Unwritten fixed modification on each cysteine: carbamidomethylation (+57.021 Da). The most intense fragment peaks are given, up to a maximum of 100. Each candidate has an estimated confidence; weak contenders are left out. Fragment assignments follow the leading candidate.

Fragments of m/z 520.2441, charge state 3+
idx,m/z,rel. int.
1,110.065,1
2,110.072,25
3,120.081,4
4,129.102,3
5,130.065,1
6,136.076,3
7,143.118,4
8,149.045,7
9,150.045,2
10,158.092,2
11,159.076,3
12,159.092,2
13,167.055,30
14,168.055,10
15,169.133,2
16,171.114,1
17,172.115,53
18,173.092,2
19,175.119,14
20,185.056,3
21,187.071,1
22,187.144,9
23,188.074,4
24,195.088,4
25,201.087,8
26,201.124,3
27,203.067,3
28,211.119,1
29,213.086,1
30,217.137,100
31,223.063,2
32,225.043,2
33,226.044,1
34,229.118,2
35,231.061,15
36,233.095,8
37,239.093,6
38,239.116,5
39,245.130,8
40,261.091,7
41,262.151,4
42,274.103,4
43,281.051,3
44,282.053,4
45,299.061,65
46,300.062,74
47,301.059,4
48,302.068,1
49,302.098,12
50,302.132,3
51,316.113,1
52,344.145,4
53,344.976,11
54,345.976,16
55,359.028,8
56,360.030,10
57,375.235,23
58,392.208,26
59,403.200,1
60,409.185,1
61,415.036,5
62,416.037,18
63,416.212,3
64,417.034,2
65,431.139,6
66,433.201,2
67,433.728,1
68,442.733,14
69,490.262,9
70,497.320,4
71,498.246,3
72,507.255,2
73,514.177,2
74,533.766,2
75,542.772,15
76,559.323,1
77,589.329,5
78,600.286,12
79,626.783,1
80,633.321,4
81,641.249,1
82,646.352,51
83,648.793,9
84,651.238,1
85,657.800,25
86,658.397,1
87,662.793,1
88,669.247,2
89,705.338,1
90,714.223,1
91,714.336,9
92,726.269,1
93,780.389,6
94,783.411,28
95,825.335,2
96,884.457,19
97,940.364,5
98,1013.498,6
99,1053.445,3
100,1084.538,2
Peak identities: 110.072 is imm(H); 158.092 is y1-NH3; 159.076 is int. DA-CO; 173.092 is int. AE-CO; 175.119 is y1; 187.071 is int. DA; 195.088 is int. HG; 201.087 is int. AE; 201.124 is int. LS; 203.067 is int. DD-CO; 217.137 is a2; 229.118 is int. ID; 231.061 is int. DD; 245.130 is b2; 262.151 is y2; 302.098 is int. DDA; 302.132 is int. AET; 316.113 is int. DAE; 344.145 is int. IDD; 375.235 is y3; 392.208 is y7^2; 409.185 is int. HGVD; 431.139 is int. DDAE; 433.728 is y8-H2O^2; 442.733 is y8^2; 490.262 is y4; 498.246 is y9-H2O^2; 507.255 is y9^2; 533.766 is y10-H2O^2; 542.772 is y10^2; 589.329 is y5; 600.286 is y11^2; 646.352 is y6; 648.793 is y12-H2O^2; 657.800 is y12^2; 705.338 is y13-H2O^2; 714.336 is y13^2; 783.411 is y7; 884.457 is y8; 1013.498 is y9; 1084.538 is y10
Top hit: MIDDAETHGVDLSR, probability 0.99
PTMs: none; Formula: C63H103N19O25S; Bonds covered: 13 of 13; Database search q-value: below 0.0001; From protein: N-acyl-D-glucosamine 2-epimerase (CCNA_03732, A0A0H3CCZ1); Order not shown by the fragments: none

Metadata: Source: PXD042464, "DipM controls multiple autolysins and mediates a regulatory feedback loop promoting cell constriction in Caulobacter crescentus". Sampled organism(s): Caulobacter vibrioides. The sample: strain: NA1000 derivative; material: cells; extract: anti-FLAG co-immunoprecipitation after formaldehyde crosslinking. Digest: trypsin. Mass spectrometer Q Exactive Plus, fragmentation HCD.